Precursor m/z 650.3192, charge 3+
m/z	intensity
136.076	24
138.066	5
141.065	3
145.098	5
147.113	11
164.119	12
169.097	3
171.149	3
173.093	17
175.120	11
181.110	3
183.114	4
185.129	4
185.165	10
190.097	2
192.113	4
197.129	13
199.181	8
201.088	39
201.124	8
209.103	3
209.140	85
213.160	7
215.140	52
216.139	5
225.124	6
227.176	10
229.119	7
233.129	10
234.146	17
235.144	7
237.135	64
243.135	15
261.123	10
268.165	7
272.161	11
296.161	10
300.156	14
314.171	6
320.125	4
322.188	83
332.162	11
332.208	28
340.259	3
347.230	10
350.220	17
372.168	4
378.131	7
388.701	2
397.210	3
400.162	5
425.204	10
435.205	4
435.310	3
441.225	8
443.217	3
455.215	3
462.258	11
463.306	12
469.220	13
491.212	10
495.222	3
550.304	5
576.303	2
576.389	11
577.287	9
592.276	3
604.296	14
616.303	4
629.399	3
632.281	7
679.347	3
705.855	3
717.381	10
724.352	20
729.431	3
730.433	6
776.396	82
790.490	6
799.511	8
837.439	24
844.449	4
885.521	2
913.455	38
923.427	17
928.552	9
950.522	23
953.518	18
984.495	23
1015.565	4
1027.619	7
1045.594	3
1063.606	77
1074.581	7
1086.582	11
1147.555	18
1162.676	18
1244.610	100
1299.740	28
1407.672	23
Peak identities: 175.120: y1+ +R, 322.188: y2+ +F, 550.304: y4+ +LD, 679.347: y5+ +E, 776.396: y6+ +P, 388.701: y6++, 913.455: y7+ +H, 984.495: y8+ +A, 1147.555: y9+ +Y, 1244.610: y10+ +P, 1407.672: y11+ +Y, 243.135: b2+ +EL, 314.171: b3+ +A, 443.217: b4+ +E, 225.124: b2-H2O+, 296.161: b3-H2O+, 425.204: b4-H2O+, 215.140: a2+, 300.156: int AEV, 332.162: int PYA, 372.168: int YAH, 455.215: int PELD, 469.220: int PYAH, 495.222: int YPYA, 136.076: immonium Y
Shortlist:
* ELAEVYPYAHPELDFR [near certain]
Modifications: none | Chemical formula: C91H129N21O27 | Calculated monoisotopic mass: 1947.9367 Da | Precursor mass error: -0.5 ppm | Protein's organism: Streptomyces rimosus

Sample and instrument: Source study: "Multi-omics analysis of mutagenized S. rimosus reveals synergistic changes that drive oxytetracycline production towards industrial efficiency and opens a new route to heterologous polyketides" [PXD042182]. organism=Streptomyces rimosus subsp. rimosus. The proteins underwent trypsin digestion. Measured on Q Exactive HF. Charge deconvolution was applied to those fragments whose charge was readable.